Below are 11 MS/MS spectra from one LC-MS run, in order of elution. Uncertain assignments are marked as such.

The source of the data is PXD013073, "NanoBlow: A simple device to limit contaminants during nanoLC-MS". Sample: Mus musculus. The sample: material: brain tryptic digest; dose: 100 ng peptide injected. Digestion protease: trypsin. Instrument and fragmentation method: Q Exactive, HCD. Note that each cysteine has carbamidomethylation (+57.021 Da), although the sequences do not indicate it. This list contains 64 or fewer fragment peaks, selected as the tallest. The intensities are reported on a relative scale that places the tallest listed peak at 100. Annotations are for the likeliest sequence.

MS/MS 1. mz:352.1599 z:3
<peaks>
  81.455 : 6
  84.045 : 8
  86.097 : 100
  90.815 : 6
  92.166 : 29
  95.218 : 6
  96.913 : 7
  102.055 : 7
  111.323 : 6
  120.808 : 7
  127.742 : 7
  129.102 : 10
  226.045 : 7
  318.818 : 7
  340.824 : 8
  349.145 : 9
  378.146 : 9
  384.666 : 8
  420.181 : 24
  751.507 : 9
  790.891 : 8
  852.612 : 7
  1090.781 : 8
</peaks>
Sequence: no confident match
Neutral mass: 1053.458 Da

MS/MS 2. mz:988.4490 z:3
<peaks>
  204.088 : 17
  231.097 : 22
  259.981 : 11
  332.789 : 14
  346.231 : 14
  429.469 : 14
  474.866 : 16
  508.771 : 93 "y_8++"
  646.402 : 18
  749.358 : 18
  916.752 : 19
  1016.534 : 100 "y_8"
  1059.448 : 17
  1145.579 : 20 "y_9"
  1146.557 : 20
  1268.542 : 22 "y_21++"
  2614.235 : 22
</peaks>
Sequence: AGSPLCNSNLQDSEEDVEPPSYHLFR at M+2 (uncertain) or AGSPLCNSN[Deamidated]LQDSEEDVEPPSYHLFR at M+1 (outside chance) or AGSPLCN[Deamidated]SNLQDSEEDVEPPSYHLFR at M+1 (outside chance)
Neutral mass: 2962.325 Da (M+2 peak)

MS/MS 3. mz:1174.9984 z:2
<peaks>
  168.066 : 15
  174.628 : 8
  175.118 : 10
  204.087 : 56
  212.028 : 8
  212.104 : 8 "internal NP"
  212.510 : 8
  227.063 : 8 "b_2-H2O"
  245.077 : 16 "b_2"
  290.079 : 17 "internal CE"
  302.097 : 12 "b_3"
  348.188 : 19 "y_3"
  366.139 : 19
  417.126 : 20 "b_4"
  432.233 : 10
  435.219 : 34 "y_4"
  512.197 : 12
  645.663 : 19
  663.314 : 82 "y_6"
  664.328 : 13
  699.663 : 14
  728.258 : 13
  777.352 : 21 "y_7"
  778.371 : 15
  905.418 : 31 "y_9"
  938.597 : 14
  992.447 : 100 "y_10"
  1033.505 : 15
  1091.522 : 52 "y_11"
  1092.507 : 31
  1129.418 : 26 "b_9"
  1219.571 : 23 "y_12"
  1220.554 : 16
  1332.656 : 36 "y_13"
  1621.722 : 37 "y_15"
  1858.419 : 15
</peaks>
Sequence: DEGDYFCELQVSGANPMSSNK at M+1 (secure)
Matched intensity: 64% | Bond coverage: 13 of 20 | Organism: Mus musculus | Neutral mass: 2347.982 Da (M+1 peak)

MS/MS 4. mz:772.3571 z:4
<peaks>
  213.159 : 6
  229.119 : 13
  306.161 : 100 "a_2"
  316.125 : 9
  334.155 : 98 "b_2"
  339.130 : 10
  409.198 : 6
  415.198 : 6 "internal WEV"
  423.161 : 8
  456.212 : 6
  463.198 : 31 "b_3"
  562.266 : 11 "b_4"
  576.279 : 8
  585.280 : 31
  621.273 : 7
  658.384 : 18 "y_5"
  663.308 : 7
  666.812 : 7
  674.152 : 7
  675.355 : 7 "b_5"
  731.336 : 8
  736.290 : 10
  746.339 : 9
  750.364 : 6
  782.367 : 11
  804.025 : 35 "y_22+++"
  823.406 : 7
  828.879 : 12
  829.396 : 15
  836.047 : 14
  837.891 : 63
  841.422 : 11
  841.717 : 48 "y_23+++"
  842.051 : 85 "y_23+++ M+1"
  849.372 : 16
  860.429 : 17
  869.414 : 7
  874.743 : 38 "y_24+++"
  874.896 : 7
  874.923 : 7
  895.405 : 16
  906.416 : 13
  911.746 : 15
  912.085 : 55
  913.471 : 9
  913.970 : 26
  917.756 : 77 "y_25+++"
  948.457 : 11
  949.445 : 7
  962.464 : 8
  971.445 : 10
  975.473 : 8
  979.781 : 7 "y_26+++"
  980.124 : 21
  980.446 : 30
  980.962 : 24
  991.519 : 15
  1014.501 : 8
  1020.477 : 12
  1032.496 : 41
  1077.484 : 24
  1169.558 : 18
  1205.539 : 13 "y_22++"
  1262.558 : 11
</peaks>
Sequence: FWEVIGEEHGIDCAGSYCGTSALQLER at M+2 (uncertain)
Neutral mass: 3085.399 Da (M+2 peak)

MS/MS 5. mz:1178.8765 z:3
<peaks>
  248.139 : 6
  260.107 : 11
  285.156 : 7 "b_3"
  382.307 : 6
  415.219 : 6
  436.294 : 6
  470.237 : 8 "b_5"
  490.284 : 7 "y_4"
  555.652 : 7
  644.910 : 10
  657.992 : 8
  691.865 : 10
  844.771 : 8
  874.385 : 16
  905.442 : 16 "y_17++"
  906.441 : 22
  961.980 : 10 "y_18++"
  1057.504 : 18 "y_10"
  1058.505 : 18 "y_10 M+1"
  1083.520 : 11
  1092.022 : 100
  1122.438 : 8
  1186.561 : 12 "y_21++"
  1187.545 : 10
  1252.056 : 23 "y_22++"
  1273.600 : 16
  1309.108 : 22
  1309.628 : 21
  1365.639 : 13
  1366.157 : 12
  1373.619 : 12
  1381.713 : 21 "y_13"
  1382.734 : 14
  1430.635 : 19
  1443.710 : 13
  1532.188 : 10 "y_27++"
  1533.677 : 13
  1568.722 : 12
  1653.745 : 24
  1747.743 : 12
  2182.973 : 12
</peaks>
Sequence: NIGNAGFNEIMECCLPSEDPVKPNPGSDMIAR at M+2 (uncertain) or NIGNAGFN[Deamidated]EIMECCLPSEDPVKPNPGSDMIAR at M+1 (outside chance)
Organism: Mus musculus | Neutral mass: 3533.608 Da (M+2 peak)

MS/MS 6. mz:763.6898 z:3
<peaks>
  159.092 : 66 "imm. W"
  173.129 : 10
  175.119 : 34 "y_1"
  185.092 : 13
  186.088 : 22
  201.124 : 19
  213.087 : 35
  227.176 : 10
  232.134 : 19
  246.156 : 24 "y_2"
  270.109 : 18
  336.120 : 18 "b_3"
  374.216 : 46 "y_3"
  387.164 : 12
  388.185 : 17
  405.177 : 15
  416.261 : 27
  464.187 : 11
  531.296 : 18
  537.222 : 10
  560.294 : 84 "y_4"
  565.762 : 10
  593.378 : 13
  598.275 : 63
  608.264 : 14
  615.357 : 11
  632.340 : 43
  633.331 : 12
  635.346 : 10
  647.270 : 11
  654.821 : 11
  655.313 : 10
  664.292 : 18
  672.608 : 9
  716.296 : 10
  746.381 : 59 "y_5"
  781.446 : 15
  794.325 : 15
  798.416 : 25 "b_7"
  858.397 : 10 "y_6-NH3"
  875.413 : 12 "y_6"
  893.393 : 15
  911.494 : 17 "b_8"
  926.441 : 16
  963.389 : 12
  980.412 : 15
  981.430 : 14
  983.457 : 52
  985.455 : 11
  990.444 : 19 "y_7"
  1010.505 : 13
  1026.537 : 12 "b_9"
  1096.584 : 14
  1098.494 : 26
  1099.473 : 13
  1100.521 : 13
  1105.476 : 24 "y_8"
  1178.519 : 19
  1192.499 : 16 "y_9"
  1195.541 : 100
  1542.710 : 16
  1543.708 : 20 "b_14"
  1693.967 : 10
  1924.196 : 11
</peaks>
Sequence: YGDILHVIN[Deamidated]ASDDEWWQAR (favoured) or YGDILHVINASDDEWWQAR at M+1 (outside chance)
Neutral mass: 2288.048 Da

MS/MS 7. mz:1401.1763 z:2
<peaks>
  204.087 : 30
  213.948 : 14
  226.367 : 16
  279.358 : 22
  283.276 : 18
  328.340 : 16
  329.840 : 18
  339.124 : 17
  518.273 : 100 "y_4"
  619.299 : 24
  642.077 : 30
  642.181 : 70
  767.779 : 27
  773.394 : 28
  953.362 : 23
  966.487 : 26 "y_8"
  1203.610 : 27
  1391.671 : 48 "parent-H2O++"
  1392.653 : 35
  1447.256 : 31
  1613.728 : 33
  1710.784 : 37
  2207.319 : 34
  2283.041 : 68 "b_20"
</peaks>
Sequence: NPKGTSHEM[Oxidation]PKTFTFDAVYDWNAK at M+1 (uncertain)
Neutral mass: 2800.338 Da (M+1 peak)

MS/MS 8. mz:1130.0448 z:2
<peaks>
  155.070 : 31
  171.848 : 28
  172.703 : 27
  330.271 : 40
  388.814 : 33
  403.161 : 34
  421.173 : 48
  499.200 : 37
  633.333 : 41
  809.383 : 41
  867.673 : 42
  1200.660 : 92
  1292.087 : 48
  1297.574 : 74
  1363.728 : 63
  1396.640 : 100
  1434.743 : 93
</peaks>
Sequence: none found
Neutral mass: 2258.075 Da

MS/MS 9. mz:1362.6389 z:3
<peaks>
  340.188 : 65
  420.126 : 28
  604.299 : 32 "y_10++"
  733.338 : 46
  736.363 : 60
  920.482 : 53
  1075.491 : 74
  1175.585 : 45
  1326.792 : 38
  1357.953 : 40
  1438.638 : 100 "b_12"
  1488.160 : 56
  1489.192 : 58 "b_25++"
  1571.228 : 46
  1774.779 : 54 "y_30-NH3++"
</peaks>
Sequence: M[Oxidation]EKLEGYWGEAQSLCQAVDEHLRETQAQYQALER at M+3 (outside chance) or MEKLEGYW[Oxidation]GEAQSLCQAVDEHLRETQAQYQALER at M+3 (outside chance)
Neutral mass: 4084.895 Da (M+3 peak)

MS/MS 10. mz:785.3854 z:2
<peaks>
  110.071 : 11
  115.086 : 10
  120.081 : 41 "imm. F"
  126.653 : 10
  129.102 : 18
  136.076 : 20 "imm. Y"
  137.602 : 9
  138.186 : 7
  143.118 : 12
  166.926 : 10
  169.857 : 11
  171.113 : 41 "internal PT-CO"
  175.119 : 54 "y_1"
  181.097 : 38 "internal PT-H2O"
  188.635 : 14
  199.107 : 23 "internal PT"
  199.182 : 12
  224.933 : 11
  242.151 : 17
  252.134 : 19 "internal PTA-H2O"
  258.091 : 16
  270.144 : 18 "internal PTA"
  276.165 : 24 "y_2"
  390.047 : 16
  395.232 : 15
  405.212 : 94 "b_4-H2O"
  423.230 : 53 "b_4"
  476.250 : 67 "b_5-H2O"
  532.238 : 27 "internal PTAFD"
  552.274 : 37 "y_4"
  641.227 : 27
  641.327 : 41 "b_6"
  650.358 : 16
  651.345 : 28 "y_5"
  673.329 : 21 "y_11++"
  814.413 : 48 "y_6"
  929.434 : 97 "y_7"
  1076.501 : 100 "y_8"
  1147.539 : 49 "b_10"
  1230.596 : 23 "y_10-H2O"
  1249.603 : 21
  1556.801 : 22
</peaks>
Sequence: E[Dehydrated]LPTAFDYVEFTR (uncertain) or ELPT[Dehydrated]AFDYVEFTR (outside chance)
Organism: Mus musculus | Neutral mass: 1568.756 Da

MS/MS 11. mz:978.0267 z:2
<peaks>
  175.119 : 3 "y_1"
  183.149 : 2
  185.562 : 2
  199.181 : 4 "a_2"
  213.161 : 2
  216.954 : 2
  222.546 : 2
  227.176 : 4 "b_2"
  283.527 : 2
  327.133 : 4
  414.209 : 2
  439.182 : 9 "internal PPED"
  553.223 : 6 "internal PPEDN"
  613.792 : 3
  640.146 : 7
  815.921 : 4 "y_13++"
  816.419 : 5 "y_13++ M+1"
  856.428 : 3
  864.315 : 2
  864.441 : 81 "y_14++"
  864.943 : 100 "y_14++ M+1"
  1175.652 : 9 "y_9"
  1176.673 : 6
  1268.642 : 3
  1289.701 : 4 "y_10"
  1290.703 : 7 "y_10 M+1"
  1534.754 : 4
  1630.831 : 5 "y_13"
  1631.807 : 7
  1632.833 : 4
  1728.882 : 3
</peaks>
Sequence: LLPPEDNPLWQYLLSR at M+1 (uncertain) or LLPPEDN[Deamidated]PLWQYLLSR (outside chance)
Neutral mass: 1954.039 Da (M+1 peak)